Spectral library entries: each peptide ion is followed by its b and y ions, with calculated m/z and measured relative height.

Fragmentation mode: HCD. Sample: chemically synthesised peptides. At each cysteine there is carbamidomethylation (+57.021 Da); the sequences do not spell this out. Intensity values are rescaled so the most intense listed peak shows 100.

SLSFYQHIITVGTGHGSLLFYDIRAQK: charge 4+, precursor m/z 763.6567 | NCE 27
Mz=147.113, y=38, ann=y(1)+
Mz=201.123, y=85, ann=b(2)+
Mz=275.171, y=15, ann=y(2)+
Mz=288.155, y=23, ann=b(3)+
Mz=308.200, y=38, ann=y(5)++
Mz=447.246, y=8, ann=y(7)++
Mz=520.780, y=8, ann=y(8)++
Mz=588.313, y=15, ann=y(16)+++
Mz=615.394, y=31, ann=y(5)+
Mz=621.336, y=15, ann=y(17)+++
Mz=655.018, y=8, ann=y(18)+++
Mz=673.859, y=8, ann=b(12)++
Mz=677.380, y=15, ann=y(11)++
Mz=692.713, y=15, ann=y(19)+++
Mz=705.891, y=31, ann=y(12)++
Mz=730.421, y=38, ann=y(6)+
Mz=774.420, y=15, ann=y(13)++
Mz=776.094, y=15, ann=y(21)+++
Mz=802.931, y=15, ann=y(14)++
Mz=821.423, y=15, ann=b(15)++
Mz=849.934, y=15, ann=b(16)++
Mz=853.455, y=8, ann=y(15)++
Mz=863.405, y=8, ann=b(7)+
Mz=873.134, y=38, ann=y(23)+++
Mz=881.965, y=46, ann=y(16)++
Mz=893.484, y=31, ann=y(7)+
Mz=922.157, y=23, ann=y(24)+++
Mz=926.485, y=8, ann=b(25)+++
Mz=931.500, y=15, ann=y(17)++
Mz=949.992, y=15, ann=b(18)++
Mz=951.168, y=100, ann=y(25)+++
Mz=976.489, y=15, ann=b(8)+
Mz=982.023, y=62, ann=y(18)++
Mz=1006.534, y=23, ann=b(19)++
Mz=1038.565, y=38, ann=y(19)++
Mz=1040.552, y=31, ann=y(8)+
Mz=1080.068, y=8, ann=b(20)++
Mz=1089.573, y=15, ann=b(9)+
Mz=1095.108, y=15, ann=y(20)++
Mz=1163.637, y=15, ann=y(21)++

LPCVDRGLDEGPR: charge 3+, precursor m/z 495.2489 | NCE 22
Mz=211.144, y=13, ann=b(2)+
Mz=329.193, y=7, ann=y(3)+
Mz=371.175, y=3, ann=b(3)+
Mz=450.238, y=7, ann=y(8)++
Mz=507.752, y=10, ann=y(9)++
Mz=513.755, y=10, ann=b(9)++
Mz=557.286, y=20, ann=y(10)++
Mz=637.301, y=97, ann=y(11)++
Mz=685.828, y=100, ann=y(12)++

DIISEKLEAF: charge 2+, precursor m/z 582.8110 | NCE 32
Mz=166.086, y=94, ann=y(1)+
Mz=229.118, y=100, ann=b(2)+
Mz=237.123, y=26, ann=y(2)+
Mz=342.202, y=15, ann=b(3)+
Mz=429.234, y=4, ann=b(4)+
Mz=468.755, y=5, ann=y(8)++
Mz=479.250, y=3, ann=y(4)+
Mz=500.271, y=5, ann=b(9)++
Mz=558.277, y=6, ann=b(5)+
Mz=607.345, y=17, ann=y(5)+
Mz=736.388, y=22, ann=y(6)+
Mz=799.456, y=13, ann=b(7)+
Mz=823.420, y=94, ann=y(7)+
Mz=928.499, y=20, ann=b(8)+
Mz=936.504, y=52, ann=y(8)+
Mz=999.536, y=10, ann=b(9)+

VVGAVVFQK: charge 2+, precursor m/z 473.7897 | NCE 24
Mz=147.113, y=1, ann=y(1)+
Mz=199.144, y=31, ann=b(2)+
Mz=256.166, y=4, ann=b(3)+
Mz=275.171, y=2, ann=y(2)+
Mz=327.203, y=5, ann=b(4)+
Mz=422.240, y=4, ann=y(3)+
Mz=424.255, y=4, ann=y(8)++
Mz=426.271, y=2, ann=b(5)+
Mz=521.308, y=6, ann=y(4)+
Mz=620.377, y=8, ann=y(5)+
Mz=691.414, y=3, ann=y(6)+
Mz=748.435, y=100, ann=y(7)+
Mz=847.504, y=9, ann=y(8)+

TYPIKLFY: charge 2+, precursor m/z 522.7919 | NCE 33
Mz=182.081, y=22, ann=y(1)+
Mz=265.118, y=22, ann=b(2)+
Mz=329.150, y=7, ann=y(2)+
Mz=390.736, y=100, ann=y(6)++
Mz=442.234, y=2, ann=y(3)+
Mz=472.268, y=2, ann=y(7)++
Mz=570.329, y=33, ann=y(4)+
Mz=683.413, y=16, ann=y(5)+
Mz=716.434, y=1, ann=b(6)+
Mz=780.465, y=57, ann=y(6)+

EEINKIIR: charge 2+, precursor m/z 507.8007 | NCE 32
Mz=175.119, y=28, ann=y(1)+
Mz=259.092, y=43, ann=b(2)+
Mz=265.195, y=1, ann=y(4)++
Mz=288.203, y=27, ann=y(2)+
Mz=322.216, y=19, ann=y(5)++
Mz=372.177, y=3, ann=b(3)+
Mz=378.758, y=26, ann=y(6)++
Mz=401.287, y=46, ann=y(3)+
Mz=443.279, y=16, ann=y(7)++
Mz=486.219, y=2, ann=b(4)+
Mz=529.382, y=42, ann=y(4)+
Mz=643.425, y=100, ann=y(5)+
Mz=727.398, y=4, ann=b(6)+
Mz=756.509, y=56, ann=y(6)+
Mz=885.552, y=6, ann=y(7)+

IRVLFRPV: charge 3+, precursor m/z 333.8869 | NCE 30
Mz=185.134, y=2, ann=b(3)++
Mz=215.139, y=34, ann=y(2)+
Mz=270.192, y=75, ann=b(2)+
Mz=369.261, y=49, ann=b(3)+
Mz=371.240, y=25, ann=y(3)+
Mz=393.261, y=5, ann=b(6)++
Mz=443.785, y=34, ann=y(7)++
Mz=482.345, y=12, ann=b(4)+
Mz=518.309, y=100, ann=y(4)+
Mz=631.393, y=12, ann=y(5)+
Mz=730.461, y=3, ann=y(6)+

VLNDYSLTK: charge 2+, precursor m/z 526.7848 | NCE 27
Mz=147.113, y=3, ann=y(1)+
Mz=213.160, y=26, ann=b(2)+
Mz=248.160, y=5, ann=y(2)+
Mz=327.203, y=3, ann=b(3)+
Mz=361.245, y=3, ann=y(3)+
Mz=420.709, y=1, ann=y(7)++
Mz=442.230, y=2, ann=b(4)+
Mz=448.277, y=6, ann=y(4)+
Mz=477.251, y=6, ann=y(8)++
Mz=611.340, y=9, ann=y(5)+
Mz=726.367, y=14, ann=y(6)+
Mz=840.410, y=100, ann=y(7)+
Mz=953.494, y=20, ann=y(8)+